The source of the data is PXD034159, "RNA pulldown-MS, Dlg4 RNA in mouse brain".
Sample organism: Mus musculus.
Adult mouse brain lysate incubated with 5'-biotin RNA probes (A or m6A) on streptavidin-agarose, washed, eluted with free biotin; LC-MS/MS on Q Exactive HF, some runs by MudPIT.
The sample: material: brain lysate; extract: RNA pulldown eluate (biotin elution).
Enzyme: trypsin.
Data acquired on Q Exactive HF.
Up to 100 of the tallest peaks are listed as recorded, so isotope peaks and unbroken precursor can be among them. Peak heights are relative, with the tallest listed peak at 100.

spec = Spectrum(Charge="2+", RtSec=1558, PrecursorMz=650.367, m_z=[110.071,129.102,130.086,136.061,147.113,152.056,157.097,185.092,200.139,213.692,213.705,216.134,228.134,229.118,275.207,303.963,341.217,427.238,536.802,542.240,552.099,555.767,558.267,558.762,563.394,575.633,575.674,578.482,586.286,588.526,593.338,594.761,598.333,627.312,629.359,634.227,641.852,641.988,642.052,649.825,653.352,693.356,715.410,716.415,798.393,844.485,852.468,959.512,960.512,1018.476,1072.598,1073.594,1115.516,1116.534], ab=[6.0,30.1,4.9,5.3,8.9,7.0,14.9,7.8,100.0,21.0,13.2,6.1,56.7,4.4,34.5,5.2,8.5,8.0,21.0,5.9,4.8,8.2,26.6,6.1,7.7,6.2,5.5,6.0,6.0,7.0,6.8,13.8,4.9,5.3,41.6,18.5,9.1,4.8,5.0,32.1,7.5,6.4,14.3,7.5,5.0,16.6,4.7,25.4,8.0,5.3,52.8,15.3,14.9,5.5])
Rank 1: NILDSKPAAN[Deamidated]KK
Match confidence: fairly high, 95%
PTMs: deamidation on N10
Chemical formula: C56H98N16O19
Backbone bonds with an ion: 7 of 11
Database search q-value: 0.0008
From protein: Coronin-1C (Coro1c, Q9WUM4)
Observed mass: 1298.719 Da
Fragment ions:
mz,ion
200.139,a2
228.134,b2
1072.598,y10
629.359,y6
275.207,y2
129.102,y1-H2O
959.512,y9
536.802,y10^2
844.485,y8
1073.594,y10+i
641.852,p-NH3^2
147.113,y1
341.217,b3
960.512,y9+i
593.338,y11^2
216.134,internal SK
130.086,y1-NH3
229.118,internal LD